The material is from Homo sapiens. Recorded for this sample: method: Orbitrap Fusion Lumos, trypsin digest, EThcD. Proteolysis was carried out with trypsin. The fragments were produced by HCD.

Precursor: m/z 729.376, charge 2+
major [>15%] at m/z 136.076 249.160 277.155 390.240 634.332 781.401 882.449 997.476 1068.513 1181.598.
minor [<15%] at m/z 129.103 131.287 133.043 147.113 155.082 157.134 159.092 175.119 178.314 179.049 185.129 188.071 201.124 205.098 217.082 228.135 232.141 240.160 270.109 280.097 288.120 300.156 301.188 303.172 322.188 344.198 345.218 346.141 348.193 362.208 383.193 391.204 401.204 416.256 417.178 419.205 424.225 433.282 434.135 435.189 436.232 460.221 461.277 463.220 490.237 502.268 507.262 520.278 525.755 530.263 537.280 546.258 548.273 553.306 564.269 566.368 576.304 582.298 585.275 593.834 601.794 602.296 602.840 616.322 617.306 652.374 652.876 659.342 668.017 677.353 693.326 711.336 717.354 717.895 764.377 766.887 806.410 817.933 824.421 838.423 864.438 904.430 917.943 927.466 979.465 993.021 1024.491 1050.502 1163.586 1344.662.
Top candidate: LYLADTFPTNFR
Confidence: 99%
Competing matches: nothing close
Intensity explained: 88%; Cleavages seen: 11 of 11; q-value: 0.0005; Protein: Plasma serine protease inhibitor (SERPINA5, P05154); Precursor neutral mass: 1456.737 Da; Termini: one end was not made by the enzyme
Explained peaks: 136.076: immonium Y, 157.134: int(LA-CO), 175.119: y1, 185.129: int(LA), 217.082: int(DT), 249.160: a2, 270.109: int(ADT-H2O), 277.155: b2, 288.120: int(ADT), 300.156: int(LAD), 322.188: y2, 348.193: int(YLA), 390.240: b3, 391.204: y6++, 401.204: int(LADT), 419.205: y3-NH3, 433.282: a4, 435.189: int(ADTF), 436.232: y3, 460.221: int(FPTN), 461.277: b4, 463.220: int(YLAD), 490.237: y8-H2O++, 525.755: y9-H2O++, 537.280: y4, 576.304: b5, 582.298: y10-H2O++, 616.322: y5-H2O, 617.306: y5-NH3, 634.332: y5, 659.342: b6-H2O, 677.353: b6, 764.377: y6-NH3, 781.401: y6, 806.410: b7-H2O, 824.421: b7, 864.438: y7-H2O, 882.449: y7, 979.465: y8-H2O, 997.476: y8, 1050.502: y9-H2O, 1068.513: y9, 1163.586: y10-H2O, 1181.598: y10, 1344.662: y11